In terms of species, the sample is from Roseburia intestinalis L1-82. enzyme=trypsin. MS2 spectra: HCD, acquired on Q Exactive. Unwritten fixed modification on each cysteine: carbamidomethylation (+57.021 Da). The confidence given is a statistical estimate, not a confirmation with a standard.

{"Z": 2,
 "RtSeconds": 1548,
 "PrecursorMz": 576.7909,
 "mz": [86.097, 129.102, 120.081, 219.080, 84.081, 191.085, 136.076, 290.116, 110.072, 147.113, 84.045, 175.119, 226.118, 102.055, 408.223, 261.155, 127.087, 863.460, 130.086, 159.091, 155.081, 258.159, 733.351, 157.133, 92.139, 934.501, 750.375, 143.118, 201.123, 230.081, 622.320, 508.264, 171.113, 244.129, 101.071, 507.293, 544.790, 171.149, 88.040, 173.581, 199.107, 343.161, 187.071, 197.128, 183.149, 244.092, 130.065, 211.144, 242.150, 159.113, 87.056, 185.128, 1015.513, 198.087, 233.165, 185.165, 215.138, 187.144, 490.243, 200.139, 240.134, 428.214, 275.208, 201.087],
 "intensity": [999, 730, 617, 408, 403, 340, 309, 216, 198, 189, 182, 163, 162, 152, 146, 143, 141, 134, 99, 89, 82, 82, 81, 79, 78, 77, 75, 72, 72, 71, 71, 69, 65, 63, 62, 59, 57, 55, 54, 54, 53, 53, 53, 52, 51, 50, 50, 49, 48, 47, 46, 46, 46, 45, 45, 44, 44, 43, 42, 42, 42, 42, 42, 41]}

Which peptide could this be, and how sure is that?
M(ox)AAIQDVFNK (confident, 99%)

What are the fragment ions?
84.045 (imm(Q-NH3)), 84.081 (imm(K-NH3)), 86.097 (imm(L/I)), 87.056 (imm(N)), 88.040 (imm(D)), 101.071 (imm(Q)), 120.081 (imm(F)), 129.102 (y1-H2O), 130.086 (y1-NH3), 147.113 (y1), 155.081 (b2-CH4SO), 157.133 (AI-CO internal), 185.128 (AI internal), 191.085 (a2), 219.080 (b2), 226.118 (b3-CH4SO), 242.150 (IQ internal), 244.092 (QD internal), 244.129 (y2-NH3), 261.155 (y2), 290.116 (b3), 343.161 (QDV internal), 408.223 (y3), 428.214 (AIQD internal), 507.293 (y4), 544.790 (p-CH4SO(2+)), 622.320 (y5), 733.351 (y6-NH3), 750.375 (y6), 863.460 (y7), 934.501 (y8)

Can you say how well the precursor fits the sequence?
Using the theoretical m/z of 576.7895, one obtains an error of +2.4 ppm.

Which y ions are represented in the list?
y1, y2, y3, y4, y5, y6, y7 and y8.